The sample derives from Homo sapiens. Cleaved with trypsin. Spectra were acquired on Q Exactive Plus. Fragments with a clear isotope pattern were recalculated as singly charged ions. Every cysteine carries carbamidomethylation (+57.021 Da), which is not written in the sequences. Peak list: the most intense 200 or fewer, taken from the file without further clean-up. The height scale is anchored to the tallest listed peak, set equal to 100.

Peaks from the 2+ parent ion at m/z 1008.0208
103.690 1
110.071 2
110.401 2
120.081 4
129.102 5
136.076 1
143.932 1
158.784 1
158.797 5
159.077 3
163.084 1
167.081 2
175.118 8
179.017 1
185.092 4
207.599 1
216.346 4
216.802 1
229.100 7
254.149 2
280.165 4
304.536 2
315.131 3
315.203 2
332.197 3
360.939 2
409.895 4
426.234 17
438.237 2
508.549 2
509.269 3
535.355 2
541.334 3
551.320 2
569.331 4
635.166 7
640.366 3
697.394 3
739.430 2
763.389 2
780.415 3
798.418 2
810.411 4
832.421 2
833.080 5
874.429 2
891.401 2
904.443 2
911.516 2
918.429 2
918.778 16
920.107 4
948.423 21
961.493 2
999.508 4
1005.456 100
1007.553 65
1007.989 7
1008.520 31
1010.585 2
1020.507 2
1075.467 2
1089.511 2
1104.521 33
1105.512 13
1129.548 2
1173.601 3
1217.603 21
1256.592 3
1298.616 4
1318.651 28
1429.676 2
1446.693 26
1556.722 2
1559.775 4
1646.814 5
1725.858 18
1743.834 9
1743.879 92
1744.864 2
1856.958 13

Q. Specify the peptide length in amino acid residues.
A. Residue count: 21.

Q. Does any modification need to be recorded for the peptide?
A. No, there is none to report.

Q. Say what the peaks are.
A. y1 at 175.118; y9 at 891.401; y10 at 948.423; y11 at 1005.456; y12 at 1104.521; y13 at 1217.603; y14 at 1318.651; y15 at 1446.693; y16 at 1559.775; y16^2+ at 780.415; y17 at 1646.814; y18 at 1743.879; y19 at 1856.958; b2 at 159.077; b6 at 569.331; b7 at 697.394; b8 at 798.418; b9 at 911.516; b10 at 1010.585; y15-NH3 at 1429.676; y18-H2O at 1725.858; b3-H2O at 254.149; b5-H2O at 438.237; b6-H2O at 551.320; a6 at 541.334; precursor-NH3^2+ at 999.508; int. PS-H2O at 167.081; int. PS at 185.092; int. PSLQ at 426.234; int. PSLQTL at 640.366

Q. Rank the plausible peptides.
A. SALPSLQTLVGGGCGNGTGLR
ID confidence: secure, 99%

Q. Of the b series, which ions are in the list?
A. b2, b6, b7, b8, b9 and b10.